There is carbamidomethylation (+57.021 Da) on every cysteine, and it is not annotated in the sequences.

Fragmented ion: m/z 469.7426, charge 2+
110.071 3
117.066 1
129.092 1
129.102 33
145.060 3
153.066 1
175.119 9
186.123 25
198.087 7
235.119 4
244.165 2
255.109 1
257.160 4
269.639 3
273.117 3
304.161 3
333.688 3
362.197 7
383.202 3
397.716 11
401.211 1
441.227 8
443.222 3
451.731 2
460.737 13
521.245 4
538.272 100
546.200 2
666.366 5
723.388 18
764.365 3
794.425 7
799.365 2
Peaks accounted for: 175.12 y1 +R, 304.16 y2 +E, 538.27 y4 +PH, 269.64 y4^2, 666.37 y5 +K, 333.69 y5^2, 723.39 y6 +G, 362.20 y6^2, 794.43 y7 +A, 397.72 y7^2, 145.06 b2 +GS, 273.12 b4 +AG, 401.21 b5 +K, 764.37 b8 +PHE, 521.25 y4-NH3, 198.09 b3-H2O, 255.11 b4-H2O, 383.20 b5-H2O, 117.07 a2, 460.74 prec-H2O^2, 186.12 int. GK, 235.12 int. PH, 257.16 int. AGK, 110.07 imm H
ID: GSAGKPHER (secure, 99%)
Theoretical neutral mass: 937.4730 Da | Precursor mass error: -2.5 ppm | Matched intensity: 82% | Backbone bonds with an ion: 6 of 8 | Protein match: Probable ATP-dependent RNA helicase DDX23 (DDX23, Q9BUQ8) | Observed mass: 937.471 Da | Residues the ladder does not order: G1-S2, P6-H7

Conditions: The material is from Homo sapiens. Precursor fragmentation: HCD.